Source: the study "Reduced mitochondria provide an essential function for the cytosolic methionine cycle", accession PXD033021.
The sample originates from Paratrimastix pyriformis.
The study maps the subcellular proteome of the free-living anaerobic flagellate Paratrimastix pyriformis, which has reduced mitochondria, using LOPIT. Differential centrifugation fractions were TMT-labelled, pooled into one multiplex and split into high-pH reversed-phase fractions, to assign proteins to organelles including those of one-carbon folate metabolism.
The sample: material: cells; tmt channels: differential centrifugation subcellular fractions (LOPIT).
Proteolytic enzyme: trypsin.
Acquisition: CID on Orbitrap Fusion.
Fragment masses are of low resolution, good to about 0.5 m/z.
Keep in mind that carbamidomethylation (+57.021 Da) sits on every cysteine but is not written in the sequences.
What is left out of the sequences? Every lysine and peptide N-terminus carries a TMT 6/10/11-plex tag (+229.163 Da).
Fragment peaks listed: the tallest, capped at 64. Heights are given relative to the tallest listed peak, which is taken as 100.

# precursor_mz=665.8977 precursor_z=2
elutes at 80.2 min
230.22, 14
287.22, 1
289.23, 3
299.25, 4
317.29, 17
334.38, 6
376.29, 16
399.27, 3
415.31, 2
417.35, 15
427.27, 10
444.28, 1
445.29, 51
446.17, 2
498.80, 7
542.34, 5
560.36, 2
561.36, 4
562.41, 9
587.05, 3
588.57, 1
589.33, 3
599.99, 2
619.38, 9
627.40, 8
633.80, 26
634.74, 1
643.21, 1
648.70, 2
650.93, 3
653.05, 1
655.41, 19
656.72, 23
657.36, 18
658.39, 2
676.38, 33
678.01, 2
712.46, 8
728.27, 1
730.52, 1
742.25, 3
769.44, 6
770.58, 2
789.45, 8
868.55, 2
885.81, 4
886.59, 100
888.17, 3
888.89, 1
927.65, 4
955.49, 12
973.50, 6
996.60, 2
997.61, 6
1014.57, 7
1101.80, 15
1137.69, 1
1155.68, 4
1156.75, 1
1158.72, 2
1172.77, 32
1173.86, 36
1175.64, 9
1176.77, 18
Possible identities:
#1 SQPIGGWK - very high, 99%
Mods: only the fixed ones; Chemical formula: C56[13C]8H101N13[15N]2O15; Theoretical neutral mass: 1329.7811 Da; Error: -0.2 ppm; Explained intensity: 59%; Bonds covered: 7 of 7; From protein: Cation Diffusion Facilitator (PAPYR_6479, A0ABQ8UFA7); Residues: 421-428; Protein's organism: Paratrimastix pyriformis; Order not fixed by the main ion series: none
Peak annotations: [(289.23, "a1"), (317.29, "b1"), (376.29, "y1"), (417.35, "a2"), (427.27, "b2-18"), (445.29, "b2"), (446.17, "b2 13C"), (542.34, "b3"), (562.41, "y2"), (619.38, "y3"), (627.40, "a4"), (655.41, "b4"), (656.72, "precursor-18^2+"), (676.38, "y4"), (712.46, "b5"), (769.44, "b6"), (770.58, "b6 13C"), (789.45, "y5"), (886.59, "y6"), (955.49, "b7"), (997.61, "y7-17"), (1014.57, "y7")]